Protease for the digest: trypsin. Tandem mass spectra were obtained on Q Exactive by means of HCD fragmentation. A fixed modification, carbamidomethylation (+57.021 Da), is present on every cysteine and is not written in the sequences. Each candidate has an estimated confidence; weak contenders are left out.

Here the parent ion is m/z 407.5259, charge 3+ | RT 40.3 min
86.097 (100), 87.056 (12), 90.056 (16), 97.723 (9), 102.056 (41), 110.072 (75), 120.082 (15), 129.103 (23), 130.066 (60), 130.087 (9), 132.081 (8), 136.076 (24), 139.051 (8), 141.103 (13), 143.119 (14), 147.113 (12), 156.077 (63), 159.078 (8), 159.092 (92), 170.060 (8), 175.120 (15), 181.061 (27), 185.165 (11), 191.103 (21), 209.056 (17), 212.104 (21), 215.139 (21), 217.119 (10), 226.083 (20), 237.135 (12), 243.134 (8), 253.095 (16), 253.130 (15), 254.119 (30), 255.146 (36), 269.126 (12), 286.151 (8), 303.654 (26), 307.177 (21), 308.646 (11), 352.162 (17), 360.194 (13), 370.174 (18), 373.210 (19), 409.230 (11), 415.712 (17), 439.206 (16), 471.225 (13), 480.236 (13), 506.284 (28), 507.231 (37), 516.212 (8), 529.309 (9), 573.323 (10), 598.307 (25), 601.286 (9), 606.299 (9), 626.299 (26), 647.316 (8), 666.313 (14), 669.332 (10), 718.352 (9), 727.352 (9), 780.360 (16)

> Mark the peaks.
y1 (156.077) | y2 (255.146) | y3 (370.174) | y4 (507.231) | y4++ (254.119) | y5 (606.299) | y5++ (303.654) | y6++ (360.194) | y2-H2O (237.135) | y3-H2O (352.162) | y7-H2O++ (415.712) | y8-H2O++ (480.236) | b2-H2O (226.083) | a1 (102.056) | L/I immonium (86.097) | N immonium (87.056) | H immonium (110.072)

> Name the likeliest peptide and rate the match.
ENEELVHDVH
Conf.: secure, 99%
Next best: none in contention

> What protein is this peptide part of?
Gelsolin-like domain-containing protein (NEMVEDRAFT_v1g243391, A7S7K4), residues 83 to 92.

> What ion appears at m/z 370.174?
The peak at m/z 370.174 is assigned to y3, which represents the last 3 residues (DVH), charge 1+.